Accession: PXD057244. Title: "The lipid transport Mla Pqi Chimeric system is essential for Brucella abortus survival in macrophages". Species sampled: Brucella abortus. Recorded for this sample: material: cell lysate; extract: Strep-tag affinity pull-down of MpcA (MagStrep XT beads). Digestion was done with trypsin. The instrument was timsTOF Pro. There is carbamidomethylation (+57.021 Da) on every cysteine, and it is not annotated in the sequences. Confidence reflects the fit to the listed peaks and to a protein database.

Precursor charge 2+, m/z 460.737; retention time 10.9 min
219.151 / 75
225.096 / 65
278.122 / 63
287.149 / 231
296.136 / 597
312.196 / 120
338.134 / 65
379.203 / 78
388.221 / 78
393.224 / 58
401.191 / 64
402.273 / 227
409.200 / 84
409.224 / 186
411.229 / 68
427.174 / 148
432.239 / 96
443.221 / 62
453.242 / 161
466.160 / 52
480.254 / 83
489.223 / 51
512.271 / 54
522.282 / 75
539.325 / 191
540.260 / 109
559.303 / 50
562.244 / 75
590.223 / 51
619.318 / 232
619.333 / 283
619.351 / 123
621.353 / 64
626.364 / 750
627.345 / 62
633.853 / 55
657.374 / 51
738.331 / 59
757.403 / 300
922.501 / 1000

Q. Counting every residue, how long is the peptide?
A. 8 residues in total.

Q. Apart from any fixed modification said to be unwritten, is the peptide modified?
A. No.

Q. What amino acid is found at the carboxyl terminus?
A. Lysine [K].

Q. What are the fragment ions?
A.
402.273	y4
539.325	y5 +H
626.364	y6 +S
757.403	y7 +M
379.203	y7^2
278.122	internal SHA-H2O
296.136	internal SHA
393.224	internal HALA
427.174	internal MSHA

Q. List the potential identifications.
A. YMSHALAK
Confidence: 99%

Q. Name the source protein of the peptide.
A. Carbamoyl phosphate synthase large chain (carB, Q57C24), residues 200 to 207.